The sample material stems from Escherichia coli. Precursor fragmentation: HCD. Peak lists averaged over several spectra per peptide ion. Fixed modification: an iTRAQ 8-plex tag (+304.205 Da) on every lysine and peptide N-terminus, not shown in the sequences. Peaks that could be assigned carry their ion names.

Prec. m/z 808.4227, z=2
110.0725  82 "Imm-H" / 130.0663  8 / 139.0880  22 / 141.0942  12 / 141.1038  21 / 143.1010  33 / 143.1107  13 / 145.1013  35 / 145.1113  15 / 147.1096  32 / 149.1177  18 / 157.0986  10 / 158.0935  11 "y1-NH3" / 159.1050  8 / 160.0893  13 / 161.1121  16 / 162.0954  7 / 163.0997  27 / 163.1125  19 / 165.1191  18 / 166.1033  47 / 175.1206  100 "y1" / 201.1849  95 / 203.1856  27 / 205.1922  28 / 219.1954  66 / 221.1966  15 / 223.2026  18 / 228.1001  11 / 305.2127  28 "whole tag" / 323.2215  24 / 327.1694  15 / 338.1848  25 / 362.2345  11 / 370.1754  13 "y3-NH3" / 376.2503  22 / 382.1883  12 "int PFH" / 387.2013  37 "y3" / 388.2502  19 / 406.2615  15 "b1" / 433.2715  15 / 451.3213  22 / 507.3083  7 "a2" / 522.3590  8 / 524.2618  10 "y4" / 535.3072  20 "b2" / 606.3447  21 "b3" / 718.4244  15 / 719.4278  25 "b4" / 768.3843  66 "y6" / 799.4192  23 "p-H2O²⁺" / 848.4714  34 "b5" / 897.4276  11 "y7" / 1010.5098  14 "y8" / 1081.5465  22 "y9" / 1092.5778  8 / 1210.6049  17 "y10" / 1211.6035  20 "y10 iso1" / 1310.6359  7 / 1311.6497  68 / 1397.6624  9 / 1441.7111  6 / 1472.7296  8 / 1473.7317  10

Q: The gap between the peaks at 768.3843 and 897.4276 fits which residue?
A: The peaks are 129.0433 apart, matching glutamate (E) with residue mass 129.0426.

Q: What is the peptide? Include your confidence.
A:
* TEALEPFHPDR (almost certain, 99%)

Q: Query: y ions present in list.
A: y1, y3, y4, y6, y7, y8, y9 and y10.

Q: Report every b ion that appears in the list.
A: b1, b2, b3, b4 and b5.

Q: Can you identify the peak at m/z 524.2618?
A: The signal at m/z 524.2618 is annotated y4: the last 4 residues (HPDR), charge 1+.

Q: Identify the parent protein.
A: Signal recognition particle protein (ffh, P0AGD7), residues 279 to 289.